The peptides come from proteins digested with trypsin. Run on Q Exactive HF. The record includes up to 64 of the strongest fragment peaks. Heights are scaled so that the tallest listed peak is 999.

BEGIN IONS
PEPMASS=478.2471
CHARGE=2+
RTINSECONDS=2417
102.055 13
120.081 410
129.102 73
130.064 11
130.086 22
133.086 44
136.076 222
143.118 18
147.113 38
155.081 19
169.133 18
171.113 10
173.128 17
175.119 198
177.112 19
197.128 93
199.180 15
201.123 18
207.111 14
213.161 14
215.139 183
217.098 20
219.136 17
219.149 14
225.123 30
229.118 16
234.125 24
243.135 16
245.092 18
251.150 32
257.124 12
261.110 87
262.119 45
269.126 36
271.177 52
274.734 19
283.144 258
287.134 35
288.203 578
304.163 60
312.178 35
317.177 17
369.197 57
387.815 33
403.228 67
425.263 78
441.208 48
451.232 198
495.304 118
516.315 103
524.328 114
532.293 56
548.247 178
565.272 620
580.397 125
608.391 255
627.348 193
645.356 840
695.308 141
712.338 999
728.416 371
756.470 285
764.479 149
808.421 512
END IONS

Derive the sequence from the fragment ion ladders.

Precursor neutral mass is 954.480 Da (m/z 478.2471, charge state 2+).

We read the y series from the C-terminus, starting from water plus a proton (19.018):
y1 175.119: +156.101 = R
y2 288.203: +113.084 = L/I
y3 403.228: +115.025 = D
y4 516.315: +113.087 = L/I
y5 645.356: +129.041 = E
y6 808.421: +163.065 = Y
Beyond the last y ion, up to the whole peptide (MH+): 147.07 = F

The sequence assigned to this spectrum is FYEIDLR, and its computed mass is 954.481 Da. The ladders do not distinguish L from I.

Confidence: secure
Matched peaks:
175.12 → y1
288.20 → y2
403.23 → y3
516.32 → y4
645.36 → y5
808.42 → y6
271.18 → y2-NH3
627.35 → y5-H2O
283.14 → a2
201.12 → internal ID-CO
215.14 → internal EI-CO
225.12 → internal EI-H2O
229.12 → internal ID
243.14 → internal EI
102.06 → imm E
120.08 → imm F
136.08 → imm Y
Likely also present: AARPVLVGFVLHR/3 at m/z 478.96, with y2 312.18, y3 425.26, b5 495.30, y4 524.33, b6 608.39, y6 728.42, b8 764.48